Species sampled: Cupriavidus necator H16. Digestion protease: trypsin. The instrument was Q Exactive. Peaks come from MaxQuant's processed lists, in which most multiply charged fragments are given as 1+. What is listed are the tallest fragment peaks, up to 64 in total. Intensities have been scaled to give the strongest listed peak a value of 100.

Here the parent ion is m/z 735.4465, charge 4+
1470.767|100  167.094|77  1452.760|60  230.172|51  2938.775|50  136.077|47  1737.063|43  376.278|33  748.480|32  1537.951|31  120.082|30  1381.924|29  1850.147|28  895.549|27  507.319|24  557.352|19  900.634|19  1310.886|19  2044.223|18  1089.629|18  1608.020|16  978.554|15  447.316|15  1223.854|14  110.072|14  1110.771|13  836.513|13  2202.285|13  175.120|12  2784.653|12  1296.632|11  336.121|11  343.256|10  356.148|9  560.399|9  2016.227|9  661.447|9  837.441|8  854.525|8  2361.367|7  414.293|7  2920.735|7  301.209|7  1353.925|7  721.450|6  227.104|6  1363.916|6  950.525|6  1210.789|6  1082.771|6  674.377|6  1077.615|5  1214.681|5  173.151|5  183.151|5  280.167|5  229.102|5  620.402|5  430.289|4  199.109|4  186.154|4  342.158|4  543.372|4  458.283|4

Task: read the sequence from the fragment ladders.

The precursor m/z of 735.4465 at charge 4+ translates to a neutral mass of 2937.757 Da.

From a start of water plus a proton (19.018), the y ions read from the C-terminal end:
y1 376.278: +357.260 = K(+229.16)
y2 447.316: +71.038 = A
y3 560.399: +113.083 = L/I
y4 661.447: +101.048 = T
y5 748.480: +87.033 = S
y6 895.549: +147.069 = F
y7 1089.629: +194.080 = H(+57.02)
From the final y ion to the whole peptide (MH+): 1849.14 = a gap, left open

b ladder, read from the N-terminal end, beginning with a proton (1.007):
b1 343.256: +342.249 = L/I with the terminal +229.16
b2 430.289: +87.033 = S
b3 543.372: +113.083 = L/I
b4 900.634: +357.262 = K(+229.16)
b6 1110.771: +210.137 = a gap that may be L/I + P (this step gives no order)
b7 1223.854: +113.083 = L/I
b8 1310.886: +87.032 = S
b9 1381.924: +71.038 = A
b11 1608.020: +226.096 = a gap that may be E + P (this step gives no order)
b12 1737.063: +129.043 = E
b13 1850.147: +113.084 = L/I
b14 2044.223: +194.076 = H(+57.02)

The steps fix [+229.1629]-LSLK[+229.1629][210.137]LSA[226.096]ELH[+57.0215]FSTLAK[+229.1629], where a mass stands for residues that they leave open. Mass does not tell L from I, so L stands for either.

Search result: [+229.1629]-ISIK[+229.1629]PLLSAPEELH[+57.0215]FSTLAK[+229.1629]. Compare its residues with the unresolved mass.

- PL: calculated 210.137, observed 210.137
- PE: calculated 226.095, observed 226.096
Total: 2937.751 Da calculated, 2937.757 Da from the precursor.

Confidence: 0.90
Identified fragments: immonium H 110.072; immonium F 120.082; intact tag 230.172; b1 343.256; internal-PEE 356.148; y1 376.278; b2 430.289; y2 447.316; b3 543.372; y3 560.399; y4 661.447; y5 748.480; y6 895.549; b4 900.634; a6 1082.771; y7 1089.629; b6 1110.771; b7 1223.854; b8 1310.886; a9 1353.925; b9-H2O 1363.916; b9 1381.924; b11 1608.020; b12 1737.063; b13 1850.147; a14 2016.227; b14 2044.223; b17-H2O 2361.367; prec 2938.775